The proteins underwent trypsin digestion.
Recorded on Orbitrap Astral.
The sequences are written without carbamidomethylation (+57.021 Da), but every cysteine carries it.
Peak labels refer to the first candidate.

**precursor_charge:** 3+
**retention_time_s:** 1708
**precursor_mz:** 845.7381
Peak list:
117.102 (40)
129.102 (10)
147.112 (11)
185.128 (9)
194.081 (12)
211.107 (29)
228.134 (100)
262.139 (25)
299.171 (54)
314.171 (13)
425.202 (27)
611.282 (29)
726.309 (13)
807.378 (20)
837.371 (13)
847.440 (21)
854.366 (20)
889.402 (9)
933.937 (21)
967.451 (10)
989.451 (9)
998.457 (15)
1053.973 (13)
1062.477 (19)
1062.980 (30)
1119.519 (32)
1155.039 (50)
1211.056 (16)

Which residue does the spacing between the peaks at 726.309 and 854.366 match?
A residue mass of 128.059, that of glutamine (Q), matches the observed gap of 128.057.

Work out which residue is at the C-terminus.
Lysine (K)

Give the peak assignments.
| m/z | ion |
|---|---|
| 129.102 | y1-H2O+ |
| 147.112 | y1+ |
| 185.128 | int(AL) |
| 211.107 | b2-NH3+ |
| 228.134 | b2+ |
| 262.139 | y2+ |
| 299.171 | b3+ |
| 314.171 | int(ALE) |
| 425.202 | y3+ |
| 611.282 | y4+ |
| 726.309 | y5+ |
| 854.366 | y6+ |
| 889.402 | y14-NH3++ |
| 967.451 | y7+ |
| 989.451 | y16-NH3++ |
| 1053.973 | y17-NH3++ |
| 1062.477 | y17++ |
| 1062.980 | y17++ isotope |

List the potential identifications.
VQALEEANNDLENKIQDWYDK
Match confidence: 99%
Runners-up: none close

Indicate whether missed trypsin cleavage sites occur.
The missed-cleavage count is 1, with no cut after K14.

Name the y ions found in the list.
y1, y2, y3, y4, y5, y6, y7 and y17.

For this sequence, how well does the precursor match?
0.0 ppm, based on a calculated m/z of 845.7381.